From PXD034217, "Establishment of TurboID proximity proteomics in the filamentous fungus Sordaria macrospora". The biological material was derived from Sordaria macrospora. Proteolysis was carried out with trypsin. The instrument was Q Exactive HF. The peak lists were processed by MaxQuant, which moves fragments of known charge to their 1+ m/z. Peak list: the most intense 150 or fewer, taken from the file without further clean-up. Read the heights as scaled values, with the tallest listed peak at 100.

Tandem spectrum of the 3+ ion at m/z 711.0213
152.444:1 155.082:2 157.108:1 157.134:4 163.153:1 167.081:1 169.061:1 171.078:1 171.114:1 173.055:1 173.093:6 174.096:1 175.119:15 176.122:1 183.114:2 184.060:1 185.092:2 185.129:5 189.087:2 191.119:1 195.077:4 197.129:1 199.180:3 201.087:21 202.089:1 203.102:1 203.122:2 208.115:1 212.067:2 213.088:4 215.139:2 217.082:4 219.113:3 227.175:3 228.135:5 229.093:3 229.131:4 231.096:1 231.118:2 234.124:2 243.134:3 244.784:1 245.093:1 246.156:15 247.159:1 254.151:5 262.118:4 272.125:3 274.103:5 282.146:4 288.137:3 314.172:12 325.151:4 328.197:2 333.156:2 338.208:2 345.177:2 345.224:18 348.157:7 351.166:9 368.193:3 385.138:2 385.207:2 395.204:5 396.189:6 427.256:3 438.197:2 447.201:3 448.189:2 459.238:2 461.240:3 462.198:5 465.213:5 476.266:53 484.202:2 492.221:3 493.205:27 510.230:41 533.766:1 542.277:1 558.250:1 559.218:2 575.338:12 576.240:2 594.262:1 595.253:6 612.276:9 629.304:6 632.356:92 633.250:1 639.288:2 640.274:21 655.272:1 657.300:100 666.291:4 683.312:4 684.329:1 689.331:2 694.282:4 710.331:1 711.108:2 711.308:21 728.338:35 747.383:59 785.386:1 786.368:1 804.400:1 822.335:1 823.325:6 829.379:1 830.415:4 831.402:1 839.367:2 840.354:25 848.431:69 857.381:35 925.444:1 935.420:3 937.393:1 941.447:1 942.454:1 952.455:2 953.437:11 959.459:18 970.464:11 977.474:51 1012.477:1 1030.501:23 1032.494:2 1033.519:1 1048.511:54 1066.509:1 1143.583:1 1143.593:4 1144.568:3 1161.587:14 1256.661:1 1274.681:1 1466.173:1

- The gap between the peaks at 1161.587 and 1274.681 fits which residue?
  For a gap of 113.094, the match is leucine or isoleucine (L/I), with residue mass 113.084.

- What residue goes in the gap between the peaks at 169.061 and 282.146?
  The observed gap, 113.085, agrees with the residue mass of leucine or isoleucine (L/I), 113.084.

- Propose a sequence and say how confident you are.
  [Gln->pyro-Glu]-QGLNNFAEILAETDGVMVAR - firm

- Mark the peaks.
  y1	175.119
y2	246.156
y3	345.224
y4	476.266
y5	575.338
y6	632.356
y7	747.383
y8	848.431
y9	977.474
y10	1048.511
y11	1161.587
y12	1274.681
b2	169.061
b3	282.146
b4	396.189
b5	510.230
b6	657.300
b7	728.338
b8	857.381
b9	970.464
y1-H2O	157.108
y2-NH3	229.131
y3-NH3	328.197
y4-NH3	459.238
y8-H2O	830.415
y8-NH3	831.402
y9-H2O	959.459
y10-H2O	1030.501
y11-H2O	1143.583
y11-NH3	1144.568
y12-H2O	1256.661
b5-H2O	492.221
b5-NH3	493.205
b6-H2O	639.288
b6-NH3	640.274
b8-H2O	839.367
b8-NH3	840.354
b9-H2O	952.455
b9-NH3	953.437
a3	254.151
a4	368.193
a6	629.304
int LA-CO	157.134
int GL	171.114
int DG	173.055
int AE-CO	173.093
int LA	185.129
int TD-CO	189.087
int FA-CO	191.119
int IL-CO	199.180
int AE	201.087
int ET-CO	203.102
int VM-CO	203.122
int ET-H2O	213.088
int EI-CO	215.139
int TD	217.082
int FA	219.113
int IL	227.175
int LN	228.135
int NN	229.093
int ET	231.096
int VM	231.118
int NF-CO	234.124
int EI	243.134
int NF	262.118
int DGV	272.125
int TDG	274.103
int GVM	288.137
int AEI	314.172
int NFA	333.156
int FAE	348.157
int AEIL	427.256
int NNFA	447.201
int FAEI	461.240
int NFAE	462.198
int AE-CO iso1	174.096
y1 iso1	176.122
int AE iso1	202.089
y2 iso1	247.159

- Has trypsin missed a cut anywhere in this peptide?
  Zero.